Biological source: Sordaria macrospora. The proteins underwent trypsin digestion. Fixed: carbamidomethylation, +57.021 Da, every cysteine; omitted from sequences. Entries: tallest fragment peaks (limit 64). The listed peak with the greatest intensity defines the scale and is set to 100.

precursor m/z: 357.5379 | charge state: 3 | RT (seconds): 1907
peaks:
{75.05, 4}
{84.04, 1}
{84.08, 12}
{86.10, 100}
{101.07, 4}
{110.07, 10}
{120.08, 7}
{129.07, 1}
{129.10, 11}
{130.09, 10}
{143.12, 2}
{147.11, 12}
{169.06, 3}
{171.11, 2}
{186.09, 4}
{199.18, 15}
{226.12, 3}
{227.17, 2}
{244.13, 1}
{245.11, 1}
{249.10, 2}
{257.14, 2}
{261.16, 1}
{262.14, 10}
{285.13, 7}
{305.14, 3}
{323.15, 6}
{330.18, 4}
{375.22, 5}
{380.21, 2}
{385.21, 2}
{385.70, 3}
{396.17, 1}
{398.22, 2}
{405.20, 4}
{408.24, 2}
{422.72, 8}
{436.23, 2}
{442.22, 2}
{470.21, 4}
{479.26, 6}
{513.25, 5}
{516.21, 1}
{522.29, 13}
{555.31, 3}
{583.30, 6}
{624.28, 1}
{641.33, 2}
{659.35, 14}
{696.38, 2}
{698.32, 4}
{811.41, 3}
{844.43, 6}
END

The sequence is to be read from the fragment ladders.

The uncharged mass of the precursor at m/z 357.5379 (3+) is 1069.592 Da.

y series read C-terminus first; origin at water plus a proton (19.018):
y1 147.11: +128.09 = K
y2 262.14: +115.03 = D
y3 375.22: +113.08 = L/I
y4 522.29: +147.07 = F
y5 659.35: +137.06 = H
y7 844.43: +185.08 = a gap, perhaps A + N, or G + Q
Mass difference, last y ion to MH+: 226.17 = possibly L/I + L/I

b series from the N-terminal end, starting value H+ (1.007):
b2 227.17: +226.16 = possibly L/I + L/I
b? 696.38: +469.21 = an open gap
From the last b ion to the whole peptide (MH+, less water): 356.21 = an open gap

Combined: (226.16 Da)(185.08 Da)HFLDK. These steps give only the mass of each gap. Read L as L or I.

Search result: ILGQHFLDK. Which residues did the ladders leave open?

- IL: calculated 226.168, observed 226.16
- GQ: calculated 185.080, observed 185.08
The peptide's calculated mass is 1069.592 Da.

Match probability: 0.99
Fragment ions: 84.04 -> imm Q-NH3 | 84.08 -> imm K-NH3 | 86.10 -> imm L/I | 101.07 -> imm Q | 110.07 -> imm H | 120.08 -> imm F | 129.10 -> y1-H2O | 130.09 -> y1-NH3 | 143.12 -> internal-LG-CO | 147.11 -> y1 | 171.11 -> internal-LG | 186.09 -> internal-GQ | 199.18 -> a2 | 227.17 -> b2 | 244.13 -> y2-H2O | 245.11 -> y2-NH3 | 257.14 -> internal-HF-CO | 261.16 -> internal-FL | 262.14 -> y2 | 285.13 -> internal-HF | 323.15 -> internal-GQH | 330.18 -> y5(2+) | 375.22 -> y3 | 385.21 -> y6-H2O(2+) | 385.70 -> y6-NH3(2+) | 398.22 -> internal-HFL | 422.72 -> y7(2+) | 436.23 -> internal-LGQH | 470.21 -> internal-GQHF | 479.26 -> y8(2+) | 513.25 -> internal-HFLD | 522.29 -> y4 | 641.33 -> y5-H2O | 659.35 -> y5 | 696.38 -> b6 | 844.43 -> y7